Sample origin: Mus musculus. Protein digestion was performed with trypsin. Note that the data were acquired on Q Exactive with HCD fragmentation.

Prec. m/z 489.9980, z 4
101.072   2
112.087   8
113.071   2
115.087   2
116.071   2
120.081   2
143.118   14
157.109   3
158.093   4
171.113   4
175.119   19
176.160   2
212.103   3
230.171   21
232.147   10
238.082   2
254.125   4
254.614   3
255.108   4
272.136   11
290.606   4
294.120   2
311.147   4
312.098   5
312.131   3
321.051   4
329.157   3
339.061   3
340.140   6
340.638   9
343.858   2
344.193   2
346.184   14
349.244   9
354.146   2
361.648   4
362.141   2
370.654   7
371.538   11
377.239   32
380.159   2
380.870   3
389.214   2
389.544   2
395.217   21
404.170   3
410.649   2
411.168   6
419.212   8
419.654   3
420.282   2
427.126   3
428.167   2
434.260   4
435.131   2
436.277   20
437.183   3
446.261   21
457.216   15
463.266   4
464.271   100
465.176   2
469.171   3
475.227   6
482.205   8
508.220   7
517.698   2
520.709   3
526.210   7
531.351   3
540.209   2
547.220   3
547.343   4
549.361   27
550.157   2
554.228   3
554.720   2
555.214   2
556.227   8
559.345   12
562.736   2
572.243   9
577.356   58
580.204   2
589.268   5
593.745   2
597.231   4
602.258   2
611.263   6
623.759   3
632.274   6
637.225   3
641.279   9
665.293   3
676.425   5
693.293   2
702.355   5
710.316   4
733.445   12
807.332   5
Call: (+229.16)-FSLVGIAGQDLNEGNR plus a calcium ion in place of two protons (+37.947 Da), site not determined
Probability: 90%
Protein: Plastin-2 (Lcp1, Q61233)
Taxon: Mus musculus
Neutral mass: 1955.963 Da
Ions assigned: {"175.119": "y1", "346.184": "y3", "475.227": "y4", "589.268": "y5", "702.355": "y6", "428.167": "y7++", "520.709": "y9++", "556.227": "y10++", "641.279": "y12++", "377.239": "b1", "464.271": "b2", "577.356": "b3", "676.425": "b4", "733.445": "b5", "157.109": "y1-H2O", "158.093": "y1-NH3", "272.136": "y2-NH3", "329.157": "y3-NH3", "457.216": "y4-H2O", "572.243": "y5-NH3", "419.654": "y7-NH3++", "547.220": "y10-H2O++", "632.274": "y12-H2O++", "446.261": "b2-H2O", "559.345": "b3-H2O", "349.244": "a1", "436.277": "a2", "549.361": "a3", "143.118": "int. GI-CO", "171.113": "int. GI", "339.061": "int. GQD(+37.95)", "101.072": "imm. Q", "112.087": "imm. R-NH3", "120.081": "imm. F", "230.171": "cleaved tag"}